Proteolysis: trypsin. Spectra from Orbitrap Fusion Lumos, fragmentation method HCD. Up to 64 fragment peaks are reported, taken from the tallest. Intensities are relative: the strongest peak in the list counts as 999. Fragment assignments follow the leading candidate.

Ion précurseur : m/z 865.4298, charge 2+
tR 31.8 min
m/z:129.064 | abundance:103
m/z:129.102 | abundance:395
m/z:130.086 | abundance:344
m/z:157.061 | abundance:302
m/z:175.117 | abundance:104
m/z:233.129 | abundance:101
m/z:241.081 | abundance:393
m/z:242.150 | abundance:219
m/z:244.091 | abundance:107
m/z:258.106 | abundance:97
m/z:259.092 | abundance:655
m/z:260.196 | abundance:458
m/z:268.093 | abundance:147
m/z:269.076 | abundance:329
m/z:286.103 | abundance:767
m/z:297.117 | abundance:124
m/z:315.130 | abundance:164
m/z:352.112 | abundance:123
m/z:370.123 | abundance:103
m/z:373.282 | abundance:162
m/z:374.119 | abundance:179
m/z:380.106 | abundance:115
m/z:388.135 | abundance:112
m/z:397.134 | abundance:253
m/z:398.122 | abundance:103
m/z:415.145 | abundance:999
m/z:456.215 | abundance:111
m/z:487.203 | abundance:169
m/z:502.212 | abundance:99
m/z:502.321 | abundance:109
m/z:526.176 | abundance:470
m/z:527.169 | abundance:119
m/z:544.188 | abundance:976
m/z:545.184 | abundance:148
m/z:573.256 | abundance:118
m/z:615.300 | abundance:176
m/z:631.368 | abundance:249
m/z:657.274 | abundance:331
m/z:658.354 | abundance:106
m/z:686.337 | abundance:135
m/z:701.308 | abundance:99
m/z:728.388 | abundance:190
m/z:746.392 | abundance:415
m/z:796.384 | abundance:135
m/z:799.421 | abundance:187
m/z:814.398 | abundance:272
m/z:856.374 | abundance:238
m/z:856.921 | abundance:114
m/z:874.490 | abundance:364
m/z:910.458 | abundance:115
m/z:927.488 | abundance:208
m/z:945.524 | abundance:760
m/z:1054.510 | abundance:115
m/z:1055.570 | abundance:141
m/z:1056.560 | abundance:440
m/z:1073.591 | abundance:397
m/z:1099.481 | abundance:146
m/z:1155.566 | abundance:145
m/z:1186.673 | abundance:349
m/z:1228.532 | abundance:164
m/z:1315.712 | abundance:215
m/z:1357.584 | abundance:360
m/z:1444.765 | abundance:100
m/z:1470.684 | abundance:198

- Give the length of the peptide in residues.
  The peptide has 14 residues.

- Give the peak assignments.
  a1+ at 129.064, y1-H2O+ at 129.102, y1-NH3+ at 130.086, b1+ at 157.061, EE-H2O internal at 241.081, LQ internal at 242.150, a2+ at 258.106, EE internal at 259.092, y2+ at 260.196, b2-H2O+ at 268.093, b2-NH3+ at 269.076, b2+ at 286.103, EEE-H2O internal at 370.123, y3+ at 373.282, DEE internal at 374.119, EEE internal at 388.135, b3-H2O+ at 397.134, b3-NH3+ at 398.122, b3+ at 415.145, DEEL internal at 487.203, KDEE internal at 502.212, y4+ at 502.321, b4-H2O+ at 526.176, b4-NH3+ at 527.169, b4+ at 544.188, y5+ at 631.368, b5+ at 657.274, y11++ at 658.354, y6-H2O+ at 728.388, y6+ at 746.392, b7+ at 856.374, prec-NH3++ at 856.921, y7+ at 874.490, y8+ at 945.524, y9-H2O+ at 1055.570, y9-NH3+ at 1056.560, y9+ at 1073.591, b9+ at 1099.481, y10+ at 1186.673, b10+ at 1228.532, y11+ at 1315.712, b11+ at 1357.584, y12+ at 1444.765, b12+ at 1470.684

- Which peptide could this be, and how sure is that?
  [+27.9949]-QEEELQAKDEELLK (good, 85%); else anything else (speculative, 15%)

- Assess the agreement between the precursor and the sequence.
  By calculation the m/z is 865.4282, which means an error of +1.9 ppm.

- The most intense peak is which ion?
  Peak m/z 415.145 -> b3+: the first 3 residues (QEE), charge 1+.

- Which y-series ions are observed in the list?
  y2, y3, y4, y5, y6, y7, y8, y9, y10, y11 and y12.